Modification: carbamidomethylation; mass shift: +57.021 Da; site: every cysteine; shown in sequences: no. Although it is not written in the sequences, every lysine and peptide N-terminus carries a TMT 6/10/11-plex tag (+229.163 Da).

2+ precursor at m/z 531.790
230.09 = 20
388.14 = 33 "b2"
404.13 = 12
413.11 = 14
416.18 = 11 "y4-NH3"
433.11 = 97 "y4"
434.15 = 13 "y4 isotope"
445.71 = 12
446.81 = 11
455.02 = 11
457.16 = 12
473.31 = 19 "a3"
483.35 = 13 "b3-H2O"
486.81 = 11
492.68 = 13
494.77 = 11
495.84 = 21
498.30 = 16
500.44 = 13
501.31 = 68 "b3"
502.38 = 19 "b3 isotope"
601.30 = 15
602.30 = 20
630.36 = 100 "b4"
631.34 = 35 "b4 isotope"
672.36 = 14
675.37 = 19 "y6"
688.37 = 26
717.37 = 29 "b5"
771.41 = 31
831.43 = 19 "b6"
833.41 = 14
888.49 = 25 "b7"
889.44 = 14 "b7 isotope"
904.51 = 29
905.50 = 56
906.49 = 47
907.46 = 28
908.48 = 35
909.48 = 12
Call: GTIESNGR - secure, 99%
PTMs: only the fixed ones
Elemental formula: C40[13C]4H76N13[15N]O16
Backbone bonds with an ion: 6 of 7
Observed mass: 1061.565 Da
Order not shown by the fragments: G1-T2

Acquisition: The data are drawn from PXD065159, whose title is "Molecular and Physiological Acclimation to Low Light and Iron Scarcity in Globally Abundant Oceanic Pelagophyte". Sample origin: Pelagomonas calceolata. Recorded for this sample: strain: CCMP1756; material: cells; medium: Aquil synthetic seawater; mixed conditions: iron replete, deplete and resupply at high and low light, day and night, plus pooled reference; fraction: 9. The digesting enzyme was trypsin. Instrument = LTQ Orbitrap Velos; fragmentation = CID. Expect fragment mass errors of up to 0.5 m/z.